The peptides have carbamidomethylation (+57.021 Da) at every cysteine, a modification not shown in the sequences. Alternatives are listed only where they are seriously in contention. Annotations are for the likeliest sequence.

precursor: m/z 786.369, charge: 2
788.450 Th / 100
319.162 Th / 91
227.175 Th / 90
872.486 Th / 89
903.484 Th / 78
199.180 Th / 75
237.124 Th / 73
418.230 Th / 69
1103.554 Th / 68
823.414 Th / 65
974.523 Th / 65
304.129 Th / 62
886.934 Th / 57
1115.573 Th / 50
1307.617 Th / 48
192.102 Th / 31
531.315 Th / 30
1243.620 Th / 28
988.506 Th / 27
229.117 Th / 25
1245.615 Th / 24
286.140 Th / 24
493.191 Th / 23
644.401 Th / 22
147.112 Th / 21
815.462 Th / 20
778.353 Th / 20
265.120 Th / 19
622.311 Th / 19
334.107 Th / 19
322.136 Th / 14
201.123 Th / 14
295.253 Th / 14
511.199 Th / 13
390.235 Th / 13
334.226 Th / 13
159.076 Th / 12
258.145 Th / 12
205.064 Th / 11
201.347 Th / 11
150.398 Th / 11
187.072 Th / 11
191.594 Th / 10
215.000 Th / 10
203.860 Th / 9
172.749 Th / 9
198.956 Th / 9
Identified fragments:
147.112: y1
319.162: y3
418.230: y4
531.315: y5
644.401: y6
788.450: y8
903.484: y9
974.523: y10
1103.554: y11
1307.617: y13
265.120: b2
322.136: b3
1243.620: y13-CH4SO
304.129: b3-H2O
237.124: a2
159.076: TG internal
187.072: AD internal
199.180: LL-CO internal
201.123: SL internal
205.064: GM(+15.99) internal
227.175: LL internal
258.145: GSL internal
334.107: GM(+15.99)E internal
Candidates, best first: {"YTGM(+15.99)EADGSLLVGDK": 0.99}
Modified residues: oxidation on M4 | Chemical formula: C66H106N16O26S | Share of listed intensity explained: 63% | Bonds covered: 11 of 14 | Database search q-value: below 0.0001 | Protein match: Biotin--synthetase (birA, Q6MJL2) | Protein positions: 230-244 | Precursor neutral mass: 1570.723 Da | Order not shown by the fragments: Y1-T2, G8-S9, G13-D14

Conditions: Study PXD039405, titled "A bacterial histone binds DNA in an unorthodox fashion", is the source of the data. The sample: organism: Bdellovibrio bacteriovorus; material: cells; extract: whole cell extract; method: Q Exactive, HCD, 120 min gradient. Digestion: trypsin. Precursors were fragmented using HCD.